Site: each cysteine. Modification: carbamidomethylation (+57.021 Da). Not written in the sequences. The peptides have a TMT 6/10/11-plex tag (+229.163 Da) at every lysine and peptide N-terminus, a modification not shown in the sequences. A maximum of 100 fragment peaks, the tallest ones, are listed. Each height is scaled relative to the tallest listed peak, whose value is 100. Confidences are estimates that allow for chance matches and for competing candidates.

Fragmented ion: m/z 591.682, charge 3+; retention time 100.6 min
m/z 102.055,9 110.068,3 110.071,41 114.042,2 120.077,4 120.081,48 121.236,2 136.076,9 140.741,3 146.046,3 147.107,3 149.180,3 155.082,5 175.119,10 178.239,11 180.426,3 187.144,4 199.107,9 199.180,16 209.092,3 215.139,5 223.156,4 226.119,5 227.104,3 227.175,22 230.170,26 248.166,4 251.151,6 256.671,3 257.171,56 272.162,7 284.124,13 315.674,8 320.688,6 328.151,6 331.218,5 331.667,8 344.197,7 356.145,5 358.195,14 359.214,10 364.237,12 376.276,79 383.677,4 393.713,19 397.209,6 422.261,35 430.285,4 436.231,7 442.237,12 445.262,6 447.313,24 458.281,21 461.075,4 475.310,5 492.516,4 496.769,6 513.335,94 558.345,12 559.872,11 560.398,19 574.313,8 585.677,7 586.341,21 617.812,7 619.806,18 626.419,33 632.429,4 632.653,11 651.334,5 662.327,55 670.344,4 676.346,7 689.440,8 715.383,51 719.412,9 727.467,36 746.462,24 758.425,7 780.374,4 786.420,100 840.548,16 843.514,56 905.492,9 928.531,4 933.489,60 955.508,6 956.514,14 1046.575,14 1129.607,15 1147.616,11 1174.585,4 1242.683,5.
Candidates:
1. EVQEAFLTLHK, probability 99%
Modified residues: only the fixed ones; Elemental formula: C76[13C]8H135N17[15N]2O22; Calculated mass: 1772.0238 Da; Protein's organism: Felis catus; Residues the ladder does not order: none
Fragment annotation: 102.055 = imm(E), 110.071 = imm(H), 120.081 = imm(F), 187.144 = LT-CO internal, 215.139 = LT internal, 223.156 = LH-CO internal, 230.170 = intact tag, 251.151 = LH internal, 257.171 = y_2^2, 331.218 = a_1, 359.214 = b_1, 364.237 = y_4^2, 376.276 = y_1, 430.285 = a_2, 458.281 = b_2, 513.335 = y_2, 558.345 = a_3, 585.677 = precursor-H2O^3, 586.341 = b_3, 626.419 = y_3, 715.383 = b_4, 727.467 = y_4, 758.425 = a_5, 786.420 = b_5, 840.548 = y_5, 905.492 = a_6, 933.489 = b_6, 1046.575 = b_7, 1129.607 = b_8-H2O, 1147.616 = b_8, 1242.683 = b_9-H2O

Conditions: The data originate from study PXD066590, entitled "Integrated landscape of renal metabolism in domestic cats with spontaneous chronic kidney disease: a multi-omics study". The sample was prepared from Felis catus. Experimental condition: material: kidney medulla. Peptides were produced with trypsin as the protease. Acquisition instrument: Orbitrap Fusion Lumos.